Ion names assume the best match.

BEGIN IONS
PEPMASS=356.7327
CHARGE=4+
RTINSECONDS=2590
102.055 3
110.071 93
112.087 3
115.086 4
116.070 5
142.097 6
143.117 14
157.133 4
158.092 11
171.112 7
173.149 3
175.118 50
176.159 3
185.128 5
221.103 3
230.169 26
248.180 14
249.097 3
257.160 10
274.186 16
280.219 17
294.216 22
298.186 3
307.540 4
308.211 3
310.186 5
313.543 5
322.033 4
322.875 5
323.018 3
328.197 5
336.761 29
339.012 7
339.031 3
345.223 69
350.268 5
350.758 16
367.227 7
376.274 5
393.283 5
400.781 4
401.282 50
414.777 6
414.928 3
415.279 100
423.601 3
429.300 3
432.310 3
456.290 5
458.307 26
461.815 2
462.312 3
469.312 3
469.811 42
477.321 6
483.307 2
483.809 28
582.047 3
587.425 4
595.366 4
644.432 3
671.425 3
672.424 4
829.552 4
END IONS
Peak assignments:
m/z 175.118: y1 +R
m/z 274.186: y2 +V
m/z 345.223: y3 +A
m/z 458.307: y4 +L
m/z 595.366: y5 +H
m/z 298.186: y5 2+
m/z 587.425: b1 +(tmt)-K(tmt)
m/z 294.216: b1 2+
m/z 350.758: b2 2+ +I
m/z 829.552: b3 +E
m/z 415.279: b3 2+
m/z 483.809: b4 2+ +H
m/z 322.875: b4 3+
m/z 158.092: y1-NH3
m/z 257.160: y2-NH3
m/z 328.197: y3-NH3
m/z 143.117: internal AV-CO
m/z 157.133: internal LA-CO
m/z 171.112: internal AV
m/z 185.128: internal LA
m/z 102.055: imm E
m/z 110.071: imm H
m/z 112.087: imm R-NH3
m/z 230.169: intact tag
Proposed peptide: (tmt)-K(tmt)IEHLAVR
Posterior probability: 0.99
Not ruled out: nothing close
Modified residues: a TMT 6/10/11-plex tag on the N-terminus and a TMT 6/10/11-plex tag on K1
Molecular formula: C59[13C]8H116N16[15N]2O15
Theoretical neutral mass: 1422.9077 Da
Precursor error: -4.2 ppm
Share of listed intensity explained: 65%
Backbone bonds with an ion: 7 of 7
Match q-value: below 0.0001
Measured neutral mass: 1422.902 Da
Order taken from the database: none

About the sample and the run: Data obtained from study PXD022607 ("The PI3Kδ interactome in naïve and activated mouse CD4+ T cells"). The origin of the sample is Mus musculus. Sample details: material: CD4+ T cell blasts; extract: streptavidin affinity purification; mixed: p110δ-AviTag vs control pull-down, unstimulated vs TCR-stimulated. The proteins were cleaved with trypsin. The measurements used Q Exactive Plus as the mass spectrometer and HCD for fragmentation.